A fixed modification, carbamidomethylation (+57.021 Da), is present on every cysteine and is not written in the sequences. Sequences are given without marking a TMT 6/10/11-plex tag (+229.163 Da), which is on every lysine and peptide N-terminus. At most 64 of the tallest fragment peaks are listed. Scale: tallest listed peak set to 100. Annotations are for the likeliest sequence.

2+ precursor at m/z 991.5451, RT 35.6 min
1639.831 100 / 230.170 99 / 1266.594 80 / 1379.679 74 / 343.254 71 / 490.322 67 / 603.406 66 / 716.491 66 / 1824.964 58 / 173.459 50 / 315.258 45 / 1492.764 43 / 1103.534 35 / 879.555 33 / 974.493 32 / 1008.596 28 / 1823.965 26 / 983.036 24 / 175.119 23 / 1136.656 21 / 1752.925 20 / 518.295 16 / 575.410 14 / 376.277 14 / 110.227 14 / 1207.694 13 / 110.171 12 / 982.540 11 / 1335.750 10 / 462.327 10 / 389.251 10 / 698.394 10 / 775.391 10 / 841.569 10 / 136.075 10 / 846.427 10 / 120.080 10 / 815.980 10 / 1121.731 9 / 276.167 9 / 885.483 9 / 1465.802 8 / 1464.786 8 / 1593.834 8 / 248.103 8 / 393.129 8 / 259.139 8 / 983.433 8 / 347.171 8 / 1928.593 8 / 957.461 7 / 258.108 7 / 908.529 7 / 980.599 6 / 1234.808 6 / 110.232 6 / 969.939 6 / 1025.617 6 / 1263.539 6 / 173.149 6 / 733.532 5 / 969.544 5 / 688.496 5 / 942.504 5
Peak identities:
175.119 y1 +R
276.167 y2 +T
389.251 y3 +I
518.295 y4 +E
775.391 y6 +QE
846.427 y7 +A
974.493 y8 +Q
1103.534 y9 +E
1266.594 y10 +Y
1379.679 y11 +L
1492.764 y12 +L
1639.831 y13 +F
343.254 b1 +I
490.322 b2 +F
603.406 b3 +L
716.491 b4 +L
879.555 b5 +Y
1008.596 b6 +E
1136.656 b7 +Q
1207.694 b8 +A
1335.750 b9 +Q
1464.786 b10 +E
1593.834 b11 +E
259.139 y2-17
957.461 y8-17
315.258 a1
462.327 a2
575.410 a3
688.496 a4
980.599 a6
982.540 precursor-18^2
983.036 precursor-17^2
258.108 EQ internal
120.080 imm(F)
136.075 imm(Y)
230.170 whole tag
1465.802 b10+i
Proposed peptide: IFLLYEQAQEEITR (confident)
Elemental formula: C88[13C]4H145N20[15N]O27
Explained intensity: 76%
Bond coverage: 13 of 13
Source protein: Testis-specific gene 10 protein (TSGA10, Q9BZW7)
Location: 64-77
Taxon: Homo sapiens
Precursor neutral mass: 1981.076 Da

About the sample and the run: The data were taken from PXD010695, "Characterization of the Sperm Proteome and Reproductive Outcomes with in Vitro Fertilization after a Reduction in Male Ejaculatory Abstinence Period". The sample analysed here came from Homo sapiens. Recorded for this sample: material: sperm from semen; clinical group: normal. Digestion of the proteins employed trypsin. Precursors were fragmented using HCD; instrument: Orbitrap Fusion.